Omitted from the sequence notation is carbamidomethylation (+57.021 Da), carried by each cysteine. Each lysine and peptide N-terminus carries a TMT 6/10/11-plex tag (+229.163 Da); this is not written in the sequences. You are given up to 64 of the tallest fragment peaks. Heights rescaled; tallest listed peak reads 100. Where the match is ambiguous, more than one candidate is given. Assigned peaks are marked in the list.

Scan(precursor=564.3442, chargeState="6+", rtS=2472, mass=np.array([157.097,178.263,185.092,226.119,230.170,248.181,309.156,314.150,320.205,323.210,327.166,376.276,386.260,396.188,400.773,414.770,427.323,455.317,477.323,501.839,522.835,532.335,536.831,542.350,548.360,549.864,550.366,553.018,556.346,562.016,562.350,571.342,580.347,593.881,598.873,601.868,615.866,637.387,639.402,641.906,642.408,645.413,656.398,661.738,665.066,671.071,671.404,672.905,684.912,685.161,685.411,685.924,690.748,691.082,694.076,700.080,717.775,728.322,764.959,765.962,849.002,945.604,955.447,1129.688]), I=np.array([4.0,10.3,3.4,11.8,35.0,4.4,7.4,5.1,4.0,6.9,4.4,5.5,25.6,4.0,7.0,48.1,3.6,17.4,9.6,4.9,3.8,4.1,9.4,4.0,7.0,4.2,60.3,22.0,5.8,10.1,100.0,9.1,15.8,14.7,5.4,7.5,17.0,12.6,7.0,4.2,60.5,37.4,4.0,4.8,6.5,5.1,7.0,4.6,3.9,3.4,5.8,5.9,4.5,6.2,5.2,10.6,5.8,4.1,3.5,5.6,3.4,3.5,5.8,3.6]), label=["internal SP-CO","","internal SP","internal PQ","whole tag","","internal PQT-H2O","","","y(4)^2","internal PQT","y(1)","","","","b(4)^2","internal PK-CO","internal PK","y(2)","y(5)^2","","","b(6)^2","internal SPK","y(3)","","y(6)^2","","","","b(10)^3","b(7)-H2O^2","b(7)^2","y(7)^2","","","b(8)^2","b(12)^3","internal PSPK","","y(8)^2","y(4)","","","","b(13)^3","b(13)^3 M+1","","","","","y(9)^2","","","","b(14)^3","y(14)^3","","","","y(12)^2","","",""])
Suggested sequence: SGPKPFSAPKPQTSPSPKPATK
Probability correct: 0.99
Chemical formula: C141[13C]20H263N32[15N]5O40
Explained intensity: 73%
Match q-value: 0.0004
Protein: Adenylyl cyclase-associated protein (Cap1, G3HN88)
Residues: 294-315
Species: Cricetulus griseus
Measured neutral mass: 3380.022 Da

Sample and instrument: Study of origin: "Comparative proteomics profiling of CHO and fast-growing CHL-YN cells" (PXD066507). The sample was prepared from Cricetulus griseus. Sample details: tmt channels: CHO-K1-IgG cells, CHL-YN-IgG cells, lung tissue (triplicates); fraction: 23. The protease used was trypsin. Instrument used: Orbitrap Fusion Lumos. Fragmentation used: HCD.